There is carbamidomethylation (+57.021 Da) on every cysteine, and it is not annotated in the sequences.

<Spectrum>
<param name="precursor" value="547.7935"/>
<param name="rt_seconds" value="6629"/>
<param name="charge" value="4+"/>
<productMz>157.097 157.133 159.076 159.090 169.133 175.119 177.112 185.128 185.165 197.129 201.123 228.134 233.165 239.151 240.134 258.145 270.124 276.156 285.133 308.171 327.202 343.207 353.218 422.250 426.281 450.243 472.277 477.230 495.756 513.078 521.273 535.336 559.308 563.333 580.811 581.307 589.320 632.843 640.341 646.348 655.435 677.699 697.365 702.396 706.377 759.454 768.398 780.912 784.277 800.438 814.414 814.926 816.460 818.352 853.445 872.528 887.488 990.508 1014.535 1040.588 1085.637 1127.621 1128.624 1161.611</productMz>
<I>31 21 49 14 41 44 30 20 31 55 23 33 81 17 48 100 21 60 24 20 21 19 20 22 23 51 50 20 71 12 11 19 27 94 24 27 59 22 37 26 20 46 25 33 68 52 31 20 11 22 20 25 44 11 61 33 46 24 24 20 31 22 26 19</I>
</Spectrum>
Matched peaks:
y2: 276.156
y4: 472.277
y5: 559.308
y6: 706.377
y7: 853.445
y8: 990.508
y8 2+: 495.756
y10 2+: 580.811
b2: 159.076
b3: 258.145
b6: 640.341
b7: 768.398
b3-H2O: 240.134
GIH internal: 308.171
SVR internal: 343.207
y10 2+ iso1: 581.307
Peptide: ASVRPEQFIGIHFFSPVEK (99%)
PTMs: none | Monoisotopic mass: 2187.1477 Da | Error: -1.3 ppm | Bonds covered: 11 of 18 | From protein: Fatty oxidation complex, alpha subunit (fabJ-1, Q5LPC8) | Protein's organism: Ruegeria pomeroyi | Precursor neutral mass: 2187.145 Da | Order taken from the database: A1-S2, R4-E6, F8-I9, G10-I11, P16-V17, E18-K19

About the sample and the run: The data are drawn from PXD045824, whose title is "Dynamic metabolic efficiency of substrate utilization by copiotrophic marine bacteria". Species in the dataset: Alteromonas macleodii and Ruegeria pomeroyi DSS-3. Digested with trypsin. Spectra were acquired on Orbitrap Fusion.